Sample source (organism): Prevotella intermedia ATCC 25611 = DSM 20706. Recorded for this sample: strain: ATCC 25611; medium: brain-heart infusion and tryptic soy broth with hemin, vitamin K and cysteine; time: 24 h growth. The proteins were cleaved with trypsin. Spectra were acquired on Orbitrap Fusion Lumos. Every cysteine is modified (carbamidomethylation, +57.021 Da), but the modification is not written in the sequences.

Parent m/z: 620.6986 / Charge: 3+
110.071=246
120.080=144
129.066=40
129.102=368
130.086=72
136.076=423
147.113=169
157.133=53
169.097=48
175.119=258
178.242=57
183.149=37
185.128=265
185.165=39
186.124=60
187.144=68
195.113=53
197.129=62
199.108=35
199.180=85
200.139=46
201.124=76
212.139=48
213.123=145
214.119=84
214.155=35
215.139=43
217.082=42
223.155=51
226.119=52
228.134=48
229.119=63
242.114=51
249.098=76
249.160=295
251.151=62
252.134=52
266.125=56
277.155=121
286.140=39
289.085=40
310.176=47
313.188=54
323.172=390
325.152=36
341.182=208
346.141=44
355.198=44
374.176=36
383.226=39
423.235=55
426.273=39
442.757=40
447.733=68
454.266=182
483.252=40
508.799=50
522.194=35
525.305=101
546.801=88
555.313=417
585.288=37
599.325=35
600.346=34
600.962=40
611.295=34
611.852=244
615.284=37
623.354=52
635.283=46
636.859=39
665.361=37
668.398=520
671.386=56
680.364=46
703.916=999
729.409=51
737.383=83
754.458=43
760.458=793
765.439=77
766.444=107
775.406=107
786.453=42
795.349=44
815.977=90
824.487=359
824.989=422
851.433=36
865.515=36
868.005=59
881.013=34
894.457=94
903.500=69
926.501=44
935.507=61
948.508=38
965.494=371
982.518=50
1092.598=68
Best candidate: (+26)-VSQLALLPQGRPEAAKR, good
Mods: an acetaldehyde adduct on the N-terminus
Calculated monoisotopic mass: 1859.0741 Da
Error: -0.1 ppm
Intensity explained: 51%
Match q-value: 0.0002
Residues whose order the peaks leave open: P8-Q9, G10-R11, P12-K16
Ions assigned:
ion	m/z
y1	175.12
y6	671.39
y8++	442.76
y10++	555.31
y11++	611.85
y12++	668.40
y13++	703.92
y14++	760.46
y15++	824.49
y16++	868.01
b2	213.12
b3	341.18
b4	454.27
b5	525.31
y10-NH3	1092.60
y10-NH3++	546.80
y15-NH3++	815.98
b2-H2O	195.11
b3-H2O	323.17
a2	185.13
a3	313.19
a4	426.27
int AK	200.14
int PQ	226.12
y15++ iso1	824.99